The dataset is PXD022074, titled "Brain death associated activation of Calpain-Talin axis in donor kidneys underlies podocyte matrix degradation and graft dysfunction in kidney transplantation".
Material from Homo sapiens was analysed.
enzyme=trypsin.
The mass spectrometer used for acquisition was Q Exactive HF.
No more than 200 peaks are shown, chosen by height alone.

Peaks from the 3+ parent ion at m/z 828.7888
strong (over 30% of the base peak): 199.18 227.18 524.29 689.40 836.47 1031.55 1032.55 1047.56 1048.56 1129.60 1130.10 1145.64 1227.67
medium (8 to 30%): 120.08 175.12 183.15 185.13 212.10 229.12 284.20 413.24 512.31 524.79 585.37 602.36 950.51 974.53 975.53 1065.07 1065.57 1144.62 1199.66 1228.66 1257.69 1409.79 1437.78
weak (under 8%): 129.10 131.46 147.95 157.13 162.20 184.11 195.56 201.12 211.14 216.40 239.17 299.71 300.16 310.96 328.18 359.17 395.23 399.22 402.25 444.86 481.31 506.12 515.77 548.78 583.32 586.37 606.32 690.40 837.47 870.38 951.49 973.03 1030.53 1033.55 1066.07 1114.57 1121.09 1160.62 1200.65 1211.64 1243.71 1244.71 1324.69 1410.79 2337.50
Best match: LLEGEESRISLPLPNFSSLNLR [99%]
Formula: C110H182N30O35
Calculated monoisotopic mass: 2483.3384 Da
Precursor error: +2.5 ppm
Intensity explained: 63%
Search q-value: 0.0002
From protein: Vimentin (VIM, P08670)
Residues: 403-424
Peaks accounted for:
y9: 1047.56
y20++ iso1: 1130.10
a2: 199.18
b11: 1227.67
y20++: 1129.60
y9++: 524.29
y7: 836.47
b2: 227.18
y6: 689.40
y9 iso1: 1048.56
y8: 950.51
int. PN: 212.10
b4: 413.24
y19++: 1065.07
b13: 1437.78
int. LP-CO: 183.15
y9++ iso1: 524.79
y19++ iso1: 1065.57
y11: 1257.69
y5: 602.36
y1: 175.12
a11: 1199.66
imm. F: 120.08
b10-H2O++: 548.78
y6 iso1: 690.40
y9-NH3: 1030.53
b10: 1114.57
y9-NH3++: 515.77
y7 iso1: 837.47
b4-H2O: 395.23
int. LP: 211.14
y10: 1160.62
b12: 1324.69
y20-NH3++: 1121.09
int. PN-CO: 184.11
y19++ iso2: 1066.07
int. IS: 201.12
int. LEG: 300.16
y3: 402.25
Likely interfering peptide: ALVEVLGPYEPLLSR, charge 2, m/z 828.48; its peaks: b2 185.13, b3 284.20, b5 512.31, y5 585.37, y8 974.53, y9 1031.55, y11 1243.71